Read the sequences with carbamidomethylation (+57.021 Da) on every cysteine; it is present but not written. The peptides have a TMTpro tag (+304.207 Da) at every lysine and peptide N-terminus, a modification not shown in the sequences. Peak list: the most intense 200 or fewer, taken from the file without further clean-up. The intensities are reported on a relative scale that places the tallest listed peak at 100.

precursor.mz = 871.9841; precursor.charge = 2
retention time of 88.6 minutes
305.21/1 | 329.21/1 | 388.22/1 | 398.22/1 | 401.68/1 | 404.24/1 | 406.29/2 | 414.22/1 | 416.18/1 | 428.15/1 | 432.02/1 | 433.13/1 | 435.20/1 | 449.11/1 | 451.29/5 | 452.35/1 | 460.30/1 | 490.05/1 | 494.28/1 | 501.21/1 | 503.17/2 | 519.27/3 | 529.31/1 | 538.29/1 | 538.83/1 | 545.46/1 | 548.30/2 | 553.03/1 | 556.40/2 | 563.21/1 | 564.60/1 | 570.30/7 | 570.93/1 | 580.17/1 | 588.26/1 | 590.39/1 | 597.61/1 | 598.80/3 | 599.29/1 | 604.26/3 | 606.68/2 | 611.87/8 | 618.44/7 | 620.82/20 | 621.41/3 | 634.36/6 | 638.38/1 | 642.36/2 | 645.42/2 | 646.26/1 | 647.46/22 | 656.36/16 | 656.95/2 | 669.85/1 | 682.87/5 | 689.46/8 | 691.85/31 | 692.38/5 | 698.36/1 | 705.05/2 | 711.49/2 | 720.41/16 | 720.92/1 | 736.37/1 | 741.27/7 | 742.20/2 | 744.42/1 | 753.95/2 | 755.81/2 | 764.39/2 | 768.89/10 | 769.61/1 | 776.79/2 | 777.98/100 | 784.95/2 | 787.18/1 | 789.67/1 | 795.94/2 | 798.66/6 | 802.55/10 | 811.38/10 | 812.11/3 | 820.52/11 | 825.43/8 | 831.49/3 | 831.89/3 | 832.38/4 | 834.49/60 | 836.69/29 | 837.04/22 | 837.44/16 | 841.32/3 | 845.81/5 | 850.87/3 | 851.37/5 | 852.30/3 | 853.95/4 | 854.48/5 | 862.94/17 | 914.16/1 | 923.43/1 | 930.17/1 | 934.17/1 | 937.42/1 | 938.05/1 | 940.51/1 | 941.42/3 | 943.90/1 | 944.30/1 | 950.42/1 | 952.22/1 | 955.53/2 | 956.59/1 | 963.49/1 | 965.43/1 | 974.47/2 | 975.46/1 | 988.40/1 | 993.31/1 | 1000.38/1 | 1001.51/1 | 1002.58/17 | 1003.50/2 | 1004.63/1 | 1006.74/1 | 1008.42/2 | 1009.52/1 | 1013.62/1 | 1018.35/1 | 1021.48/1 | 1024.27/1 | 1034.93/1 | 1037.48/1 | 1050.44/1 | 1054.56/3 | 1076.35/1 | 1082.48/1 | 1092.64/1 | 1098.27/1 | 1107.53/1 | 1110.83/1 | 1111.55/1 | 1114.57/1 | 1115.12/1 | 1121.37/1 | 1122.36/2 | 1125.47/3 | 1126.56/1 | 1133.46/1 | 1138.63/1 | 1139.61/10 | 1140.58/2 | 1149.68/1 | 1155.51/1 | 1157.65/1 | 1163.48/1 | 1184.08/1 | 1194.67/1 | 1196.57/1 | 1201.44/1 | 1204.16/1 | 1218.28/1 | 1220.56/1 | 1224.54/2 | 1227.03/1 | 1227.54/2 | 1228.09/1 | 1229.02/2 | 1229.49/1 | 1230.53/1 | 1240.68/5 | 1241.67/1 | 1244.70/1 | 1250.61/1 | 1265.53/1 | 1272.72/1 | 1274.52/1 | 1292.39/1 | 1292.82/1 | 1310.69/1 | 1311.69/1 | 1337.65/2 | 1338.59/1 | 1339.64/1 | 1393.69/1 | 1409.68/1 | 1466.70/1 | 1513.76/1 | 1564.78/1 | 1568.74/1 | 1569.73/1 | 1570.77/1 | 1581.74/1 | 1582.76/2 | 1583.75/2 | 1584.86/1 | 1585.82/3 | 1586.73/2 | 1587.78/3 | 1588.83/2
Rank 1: TLVALAEHTAAGDLG
Certainty: 0.99
Molecular formula: C70[13C]7H128N18[15N]2O25; Matched intensity: 54%; Bond coverage: 13 of 14; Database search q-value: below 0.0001; Protein match: Probable cytosol aminopeptidase (pepA, A0A291Q6F0); Species: Streptomyces formicae
Peak annotations: 406.29 [b1], 519.27 [b2], 570.30 [b8²⁺], 604.26 [y7], 611.87 [b9-H2O²⁺], 618.44 [b3], 620.82 [b9²⁺], 647.46 [b10-H2O²⁺], 656.36 [b10²⁺], 689.46 [b4], 691.85 [b11²⁺], 720.41 [b12²⁺], 741.27 [y8], 742.20 [y8 13C], 768.89 [b13-H2O²⁺], 777.98 [b13²⁺], 802.55 [b5], 834.49 [b14²⁺], 862.94 [precursor-H2O²⁺], 941.42 [y10], 1002.58 [b7], 1003.50 [b7 13C], 1054.56 [y11], 1125.47 [y12], 1126.56 [y12 13C], 1139.61 [b8], 1140.58 [b8 13C], 1224.54 [y13], 1240.68 [b9], 1241.67 [b9 13C]

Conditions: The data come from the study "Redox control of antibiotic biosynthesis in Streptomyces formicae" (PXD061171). The sample is from Streptomyces formicae. The protease here was trypsin. Fragment spectra were generated by CID and measured on Orbitrap Eclipse. The fragment scans are low resolution (about ±0.5 m/z).